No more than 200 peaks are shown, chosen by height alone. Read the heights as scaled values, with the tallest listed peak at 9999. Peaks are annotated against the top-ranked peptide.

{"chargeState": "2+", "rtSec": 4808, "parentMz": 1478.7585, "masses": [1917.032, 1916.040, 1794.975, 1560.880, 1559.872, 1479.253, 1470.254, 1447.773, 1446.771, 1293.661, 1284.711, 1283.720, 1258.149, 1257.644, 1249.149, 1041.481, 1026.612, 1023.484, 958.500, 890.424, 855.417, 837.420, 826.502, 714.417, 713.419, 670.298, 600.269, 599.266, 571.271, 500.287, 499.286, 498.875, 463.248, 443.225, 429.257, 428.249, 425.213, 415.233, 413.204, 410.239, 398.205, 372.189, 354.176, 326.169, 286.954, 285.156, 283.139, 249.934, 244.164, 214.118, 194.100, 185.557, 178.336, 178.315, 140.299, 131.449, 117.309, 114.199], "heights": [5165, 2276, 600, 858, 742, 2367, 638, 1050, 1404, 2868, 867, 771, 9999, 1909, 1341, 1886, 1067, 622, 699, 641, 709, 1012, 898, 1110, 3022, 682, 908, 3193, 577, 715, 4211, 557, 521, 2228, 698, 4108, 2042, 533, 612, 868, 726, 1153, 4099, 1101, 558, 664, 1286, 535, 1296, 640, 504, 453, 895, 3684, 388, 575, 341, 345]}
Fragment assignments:
mz,ion
244.164,y2
428.249,y4
499.286,y5
713.419,y7
826.502,y8
1026.612,y10
1283.720,y12
1446.771,y13
1559.872,y14
1916.040,y18
1257.644,y24^2
214.118,b3
285.156,b4
372.189,b5
443.225,b6
855.417,b10
1041.481,b12
410.239,y4-H2O
1249.149,y24-NH3^2
354.176,b5-H2O
425.213,b6-H2O
837.420,b10-H2O
1023.484,b12-H2O
1470.254,precursor-NH3^2
326.169,int PVE
413.204,int PVES
599.266,int PVESGE
500.287,y5 iso1
600.269,int PVESGE iso1
714.417,y7 iso1
1447.773,y13 iso1
1560.880,y14 iso1
1917.032,y18 iso1
Top hit: AAAASAPVESGEPSTALYEQSLITLAPSPK
Assignment confidence: very strong
Modifications: none
Molecular formula: C130H210N32O46
Monoisotopic mass: 2955.5077 Da
Precursor error: -1.8 ppm
Cleavages seen: 15 of 29
Measured neutral mass: 2955.502 Da
Stretches of unproven order: P7-S10, G11-E12, P13-A16, E19-Q20, S21-L22, T24-L25, P27-S28, P29-K30

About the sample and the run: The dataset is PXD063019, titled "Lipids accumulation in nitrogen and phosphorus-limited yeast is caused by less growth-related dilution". Organisms in this study: Yarrowia lipolytica and Rhodotorula toruloides. Experimental condition: strain: IFO0880; material: cells; method: label-free data-dependent acquisition, Orbitrap Fusion Lumos. The protein sample was treated with trypsin for digestion. Which fragmentation method? HCD.